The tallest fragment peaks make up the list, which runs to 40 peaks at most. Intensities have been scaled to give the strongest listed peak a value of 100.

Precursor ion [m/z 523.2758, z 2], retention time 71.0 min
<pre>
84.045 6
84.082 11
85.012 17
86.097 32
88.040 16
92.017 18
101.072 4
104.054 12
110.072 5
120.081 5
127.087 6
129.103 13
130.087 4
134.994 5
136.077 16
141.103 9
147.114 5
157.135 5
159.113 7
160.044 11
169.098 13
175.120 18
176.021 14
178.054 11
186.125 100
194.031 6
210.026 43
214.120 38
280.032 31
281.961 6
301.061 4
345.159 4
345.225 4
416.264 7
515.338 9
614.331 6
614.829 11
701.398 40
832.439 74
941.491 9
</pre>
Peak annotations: 175.120 = y1 +R | 345.225 = y3 +GI | 416.264 = y4 +A | 701.398 = y7 +GEV | 832.439 = y8 +M | 214.120 = b2 +NV | 345.159 = b3 +M | 186.125 = a2 | 84.045 = imm. E-H2O | 86.097 = imm. L/I | 104.054 = imm. M
Ranked matches:
1. NVMGEVAGIR (high)
Modifications: none
Share of listed intensity explained: 51%
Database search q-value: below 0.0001
Measured neutral mass: 1044.537 Da
Residues the ladder does not order: N1-V2, G4-V6, G8-I9

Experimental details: The protease here was trypsin. Acquisition instrument: Q Exactive.